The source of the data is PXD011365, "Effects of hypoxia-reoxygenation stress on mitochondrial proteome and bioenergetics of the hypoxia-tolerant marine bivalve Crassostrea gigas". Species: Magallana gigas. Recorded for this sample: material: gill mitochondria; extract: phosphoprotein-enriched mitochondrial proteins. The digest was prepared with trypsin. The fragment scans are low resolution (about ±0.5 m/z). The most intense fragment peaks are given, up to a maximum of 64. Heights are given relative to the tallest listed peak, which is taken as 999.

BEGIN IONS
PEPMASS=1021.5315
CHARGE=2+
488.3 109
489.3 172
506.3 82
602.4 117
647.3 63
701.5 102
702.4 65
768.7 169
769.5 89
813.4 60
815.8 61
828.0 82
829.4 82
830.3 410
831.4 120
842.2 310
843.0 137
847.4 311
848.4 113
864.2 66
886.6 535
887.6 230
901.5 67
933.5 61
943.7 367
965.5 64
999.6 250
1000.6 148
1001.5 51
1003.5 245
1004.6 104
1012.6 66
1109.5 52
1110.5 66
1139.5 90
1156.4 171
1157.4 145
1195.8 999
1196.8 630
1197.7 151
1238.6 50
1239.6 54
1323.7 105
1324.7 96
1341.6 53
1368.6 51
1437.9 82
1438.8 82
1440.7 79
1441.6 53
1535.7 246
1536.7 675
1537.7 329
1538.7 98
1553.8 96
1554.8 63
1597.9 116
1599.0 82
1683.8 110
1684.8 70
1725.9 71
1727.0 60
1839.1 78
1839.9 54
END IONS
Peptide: GVC[+57.0215]GAC[+57.0215]NQPVIGQVITALGK
How sure: near certain
Precursor error: +1.8 ppm; Explained intensity: 73%; Bonds covered: 11 of 19; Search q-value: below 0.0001; Observed mass: 2041.048 Da; Stretches of unproven order: G1-V2, C3-A5, P9-V10, G12-Q13, T16-L18, G19-K20
Identified fragments: 489.3 (y5); 602.4 (y6); 701.5 (y7); 886.6 (y9); 999.6 (y10); 1195.8 (y12); 1323.7 (y13); 1437.9 (y14); 1597.9 (y15); 943.7 (y18^2+); 847.4 (b8); 1156.4 (b11); 1341.6 (b13); 1440.7 (b14); 1553.8 (b15); 1839.1 (b18); 830.3 (b8-NH3); 1139.5 (b11-NH3); 1535.7 (b15-H2O); 1536.7 (b15-NH3); 829.4 (b8-H2O or y8); 1012.6 (parent-H2O^2+); 831.4 (b8-NH3 isotope); 848.4 (b8 isotope); 887.6 (y9 isotope); 1000.6 (y10 isotope); 1157.4 (b11 isotope); 1196.8 (y12 isotope); 1324.7 (y13 isotope); 1438.8 (y14 isotope); 1441.6 (b14 isotope); 1537.7 (b15-NH3 isotope); 1554.8 (b15 isotope); 1599.0 (y15 isotope); 1839.9 (b18 isotope)